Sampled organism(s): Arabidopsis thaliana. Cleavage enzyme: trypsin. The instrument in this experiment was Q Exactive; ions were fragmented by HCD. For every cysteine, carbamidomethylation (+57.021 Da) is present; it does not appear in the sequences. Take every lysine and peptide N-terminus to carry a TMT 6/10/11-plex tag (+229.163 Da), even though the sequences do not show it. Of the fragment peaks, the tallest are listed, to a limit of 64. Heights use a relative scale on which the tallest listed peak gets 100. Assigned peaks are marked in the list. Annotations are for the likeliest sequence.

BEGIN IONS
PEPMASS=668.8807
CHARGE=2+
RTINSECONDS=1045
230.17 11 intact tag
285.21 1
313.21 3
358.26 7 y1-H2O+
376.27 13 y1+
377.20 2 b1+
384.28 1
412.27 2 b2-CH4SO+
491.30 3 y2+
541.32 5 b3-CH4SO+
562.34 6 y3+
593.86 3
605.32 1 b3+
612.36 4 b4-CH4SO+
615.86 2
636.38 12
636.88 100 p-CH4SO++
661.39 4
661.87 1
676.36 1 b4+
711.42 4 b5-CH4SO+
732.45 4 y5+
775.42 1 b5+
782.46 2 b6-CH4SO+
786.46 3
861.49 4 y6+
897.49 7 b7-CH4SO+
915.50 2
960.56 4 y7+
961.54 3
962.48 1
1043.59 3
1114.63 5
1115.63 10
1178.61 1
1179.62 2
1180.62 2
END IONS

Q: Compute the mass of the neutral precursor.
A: First m/z − 1.00728, then × 2: 1335.747 Da.

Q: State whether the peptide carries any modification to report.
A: Yes, it bears oxidation on M1.

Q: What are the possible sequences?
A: M[+15.9949]VEAVADK
Estimated probability: 99%
Competing matches: none

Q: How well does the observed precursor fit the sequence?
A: Expected m/z 668.8810; deviation -0.4 ppm.

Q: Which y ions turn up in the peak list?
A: y1, y2, y3, y5, y6 and y7.

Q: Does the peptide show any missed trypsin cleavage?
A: None present.

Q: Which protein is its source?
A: Probable ribose-5-phosphate isomerase 3, chloroplastic (RPI3, Q9S726), residues 151 to 158; it is shared, with other genes numbering 1.